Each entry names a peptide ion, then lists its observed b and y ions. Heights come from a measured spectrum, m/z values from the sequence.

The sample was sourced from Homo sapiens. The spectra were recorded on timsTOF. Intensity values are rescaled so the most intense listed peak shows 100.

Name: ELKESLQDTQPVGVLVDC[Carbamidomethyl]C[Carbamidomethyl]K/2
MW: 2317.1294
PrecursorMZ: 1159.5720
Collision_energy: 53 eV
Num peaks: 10
500.27 21 b4
582.20 80 y4
681.27 100 y5
700.39 59 b6
794.35 47 y6
828.45 53 b7
893.42 48 y7
943.47 47 b8
1146.56 40 y10
1172.58 48 b10

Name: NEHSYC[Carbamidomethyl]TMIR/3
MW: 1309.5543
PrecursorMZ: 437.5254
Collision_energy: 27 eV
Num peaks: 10
288.20 46 y2
381.15 100 b3
419.24 22 y3
468.18 32 b4
520.29 36 y4
631.25 15 b5
680.32 37 y5
791.28 39 b6
843.39 33 y6
930.42 32 y7

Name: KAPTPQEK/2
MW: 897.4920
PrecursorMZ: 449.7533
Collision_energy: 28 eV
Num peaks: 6
495.29 25 b5
501.27 100 y4
602.31 25 y5
699.37 82 y6
752.39 18 b7
770.40 27 y7

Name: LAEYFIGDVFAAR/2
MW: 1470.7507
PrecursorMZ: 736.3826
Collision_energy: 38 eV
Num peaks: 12
314.17 43 b3
464.26 23 y4
477.23 21 b4
563.33 19 y5
624.30 16 b5
678.36 29 y6
735.38 100 y7
737.39 23 b6
848.46 66 y8
995.53 26 y9
1158.59 41 y10
1287.64 24 y11

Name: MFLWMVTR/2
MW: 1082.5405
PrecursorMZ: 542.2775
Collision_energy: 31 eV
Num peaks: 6
375.24 26 y3
392.20 4 b3
506.28 28 y4
692.35 100 y5
805.44 28 y6
952.51 13 y7

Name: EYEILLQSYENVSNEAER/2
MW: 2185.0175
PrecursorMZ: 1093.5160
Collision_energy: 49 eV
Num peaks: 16
293.11 72 b2
422.16 58 b3
535.24 71 b4
618.28 100 y5
648.32 76 b5
705.32 87 y6
761.41 49 b6
804.38 47 y7
889.47 52 b7
918.43 45 y8
976.50 44 b8
1047.47 72 y9
1297.57 18 y11
1382.65 38 b11
1425.62 38 y12
1538.71 8 y13